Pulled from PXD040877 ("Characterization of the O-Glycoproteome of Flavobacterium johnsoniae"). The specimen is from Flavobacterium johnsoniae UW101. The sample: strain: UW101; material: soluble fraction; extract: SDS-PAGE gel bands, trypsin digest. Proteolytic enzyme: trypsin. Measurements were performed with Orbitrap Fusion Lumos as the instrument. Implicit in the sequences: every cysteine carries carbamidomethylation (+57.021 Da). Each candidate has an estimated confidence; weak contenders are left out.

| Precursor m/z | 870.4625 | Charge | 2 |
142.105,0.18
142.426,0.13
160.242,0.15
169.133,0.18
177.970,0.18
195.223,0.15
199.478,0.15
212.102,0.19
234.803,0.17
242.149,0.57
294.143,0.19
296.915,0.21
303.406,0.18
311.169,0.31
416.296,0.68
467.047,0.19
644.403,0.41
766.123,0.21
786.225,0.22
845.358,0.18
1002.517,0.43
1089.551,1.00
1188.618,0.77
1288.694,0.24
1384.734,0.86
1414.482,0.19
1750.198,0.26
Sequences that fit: {"IQNPVVSNEDLDKIR": 0.99}
Modifications: none
Elemental formula: C74H126N22O26
Mass error: -6.3 ppm
Intensity explained: 61%
Bonds covered: 7 of 14
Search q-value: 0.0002
Assignments: internal NP (212.102); b2 (242.149); internal NPV (311.169); y3 (416.296); y5 (644.403); y8 (1002.517); y9 (1089.551); y10 (1188.618); y12 (1384.734)